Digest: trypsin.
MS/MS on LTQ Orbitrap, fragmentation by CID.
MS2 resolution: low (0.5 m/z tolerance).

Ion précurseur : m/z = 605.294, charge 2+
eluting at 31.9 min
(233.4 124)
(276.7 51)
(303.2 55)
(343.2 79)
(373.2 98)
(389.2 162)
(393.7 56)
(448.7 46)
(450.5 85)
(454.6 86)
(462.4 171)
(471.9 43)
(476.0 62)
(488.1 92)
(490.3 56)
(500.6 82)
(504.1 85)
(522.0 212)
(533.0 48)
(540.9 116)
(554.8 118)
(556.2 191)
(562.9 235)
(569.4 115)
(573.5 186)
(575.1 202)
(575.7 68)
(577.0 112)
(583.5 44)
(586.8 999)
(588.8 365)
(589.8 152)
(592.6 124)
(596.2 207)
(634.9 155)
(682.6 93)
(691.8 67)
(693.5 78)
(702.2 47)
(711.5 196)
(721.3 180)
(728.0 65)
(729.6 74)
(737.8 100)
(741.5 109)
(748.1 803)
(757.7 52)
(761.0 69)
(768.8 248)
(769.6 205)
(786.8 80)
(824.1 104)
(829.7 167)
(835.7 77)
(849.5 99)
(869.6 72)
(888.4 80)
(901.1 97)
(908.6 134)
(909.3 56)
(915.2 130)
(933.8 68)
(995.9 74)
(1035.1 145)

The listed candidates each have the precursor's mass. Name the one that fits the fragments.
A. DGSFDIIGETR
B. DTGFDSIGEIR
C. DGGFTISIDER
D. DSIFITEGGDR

Best fit: A
Matched b and y ions by option: 7 for A, 1 for B, 2 for C and 3 for D.

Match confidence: fairly confident
Peaks accounted for: {"575.1": "y5", "522.0": "b5", "634.9": "b6", "748.1": "b7", "1035.1": "b10", "504.1": "b5-H2O", "596.2": "prec-H2O^2+"}